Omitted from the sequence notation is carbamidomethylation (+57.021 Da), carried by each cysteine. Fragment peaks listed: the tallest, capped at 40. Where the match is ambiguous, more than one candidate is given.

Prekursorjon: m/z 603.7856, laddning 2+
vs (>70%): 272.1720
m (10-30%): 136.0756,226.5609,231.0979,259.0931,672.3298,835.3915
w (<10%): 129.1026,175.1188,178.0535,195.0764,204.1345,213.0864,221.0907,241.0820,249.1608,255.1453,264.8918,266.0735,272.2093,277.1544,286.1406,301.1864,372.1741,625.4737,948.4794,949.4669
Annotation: 175.1188 is y1, 272.1720 is y2, 672.3298 is y6, 835.3915 is y7, 948.4794 is y8, 259.0931 is b2, 372.1741 is b3, 255.1453 is y2-NH3, 241.0820 is b2-H2O, 231.0979 is a2, 213.0864 is int. DP, 221.0907 is int. YG, 249.1608 is int. LY-CO, 277.1544 is int. LY, 286.1406 is int. GVE, 136.0756 is imm Y
Matches:
* EELYGVEDPR [almost certain, 99%]
Mods: none

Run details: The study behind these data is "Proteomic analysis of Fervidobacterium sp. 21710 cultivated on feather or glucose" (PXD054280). Recorded for this sample: organism: Fervidobacterium sp; strain: DSM 21710; genome: CP126500. Protease for the digest: trypsin. Mass spectrometer used: Orbitrap Exploris 480.